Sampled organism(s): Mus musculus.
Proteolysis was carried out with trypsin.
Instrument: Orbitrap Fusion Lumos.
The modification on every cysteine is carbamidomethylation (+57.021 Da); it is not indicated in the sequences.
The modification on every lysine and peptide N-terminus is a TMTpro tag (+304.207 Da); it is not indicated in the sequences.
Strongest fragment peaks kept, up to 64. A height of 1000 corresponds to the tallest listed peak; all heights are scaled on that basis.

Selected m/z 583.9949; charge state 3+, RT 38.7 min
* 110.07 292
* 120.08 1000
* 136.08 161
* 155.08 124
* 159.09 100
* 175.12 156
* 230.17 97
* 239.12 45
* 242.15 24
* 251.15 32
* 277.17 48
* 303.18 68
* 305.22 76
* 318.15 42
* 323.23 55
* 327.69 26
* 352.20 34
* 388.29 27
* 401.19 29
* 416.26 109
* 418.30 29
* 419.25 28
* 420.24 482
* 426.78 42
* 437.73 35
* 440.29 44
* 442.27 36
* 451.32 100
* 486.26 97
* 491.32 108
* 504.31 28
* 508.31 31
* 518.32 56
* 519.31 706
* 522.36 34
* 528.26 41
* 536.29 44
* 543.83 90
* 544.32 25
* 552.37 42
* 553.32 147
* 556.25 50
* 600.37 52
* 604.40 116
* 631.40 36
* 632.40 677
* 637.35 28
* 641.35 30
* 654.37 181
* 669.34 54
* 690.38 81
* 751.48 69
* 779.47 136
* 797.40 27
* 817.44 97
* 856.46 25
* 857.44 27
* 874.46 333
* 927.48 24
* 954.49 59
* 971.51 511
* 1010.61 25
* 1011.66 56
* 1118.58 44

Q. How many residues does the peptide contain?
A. Residues: 12.

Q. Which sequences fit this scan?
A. {"DVLFPGYTHLQR": 0.99}

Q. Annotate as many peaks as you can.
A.
imm F 120.08
b2 519.31
b3 632.40
y8 971.51
b1 420.24
y7 874.46
imm H 110.07
y5 654.37
imm Y 136.08
y1 175.12
y4 553.32
b4 779.47
int. PG 155.08
a3 604.40
y3 416.26
a2 491.32
y6 817.44
y8^2+ 486.26
whole tag 305.22
a4 751.48
y2 303.18
y8-NH3 954.49
int. PGYTHL 669.34
int. PGYTH 556.25
y4^2+ 277.17
int. TH 239.12
y4-NH3 536.29
y9 1118.58
int. PGY 318.15
y7^2+ 437.73
int. THL 352.20
int. HL 251.15
y7-NH3 857.44
y5^2+ 327.69
int. LQ 242.15

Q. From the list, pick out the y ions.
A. y1, y2, y3, y4, y5, y6, y7, y8 and y9.

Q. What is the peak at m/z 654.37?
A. The ion y5 accounts for m/z 654.37: the last 5 residues (THLQR), charge 1+.

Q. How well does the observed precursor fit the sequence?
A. The calculated m/z is 583.9918, so the error is +5.4 ppm.